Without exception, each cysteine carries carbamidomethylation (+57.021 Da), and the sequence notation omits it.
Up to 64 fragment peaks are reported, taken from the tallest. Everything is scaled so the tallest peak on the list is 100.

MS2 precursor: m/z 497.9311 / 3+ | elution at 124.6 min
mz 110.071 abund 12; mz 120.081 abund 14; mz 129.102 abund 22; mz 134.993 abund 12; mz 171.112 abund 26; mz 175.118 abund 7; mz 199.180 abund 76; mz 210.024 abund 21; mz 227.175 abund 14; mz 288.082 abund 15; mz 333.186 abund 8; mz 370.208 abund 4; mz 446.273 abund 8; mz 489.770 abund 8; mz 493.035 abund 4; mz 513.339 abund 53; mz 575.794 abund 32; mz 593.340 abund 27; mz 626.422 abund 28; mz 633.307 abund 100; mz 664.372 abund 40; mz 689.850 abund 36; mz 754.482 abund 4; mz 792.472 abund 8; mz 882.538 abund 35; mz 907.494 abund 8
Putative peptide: LLDGDADKAFLASR
Confidence in the match: 0.98
Modified residues: none; Formula: C65H106N18O22; Calculated monoisotopic mass: 1490.7729 Da; Error: -1.0 ppm; Intensity explained: 64%; Cleavages seen: 11 of 13; Protein: Ancillary SecYEG translocon subunit (PP_0855, Q88PJ5); Residues: 151-164; Organism: Pseudomonas putida; Observed mass: 1490.771 Da; Residues whose order the peaks leave open: G4-D5, A12-S13
What each peak is: imm F (120.08) | y1 (175.12) | a2 (199.18) | b2 (227.18) | internal DGD (288.08) | y3 (333.19) | y4 (446.27) | y9 2+ (489.77) | y11 2+ (575.79) | y5 (593.34) | y12 2+ (633.31) | y6 (664.37) | y13 2+ (689.85) | y7 (792.47) | y8 (907.49)
Likely co-fragmented peptide: LGAQLPGLVK/2 at m/z 498.32, with b2 (171.11) | b4 (370.21) | y5 (513.34) | y6 (626.42) | y7 (754.48) | y9 (882.54)

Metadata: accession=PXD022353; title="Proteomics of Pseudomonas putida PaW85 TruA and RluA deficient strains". Taxon: Pseudomonas putida KT2440. Proteins were cut into peptides with trypsin. Analysis was carried out on LTQ Orbitrap XL.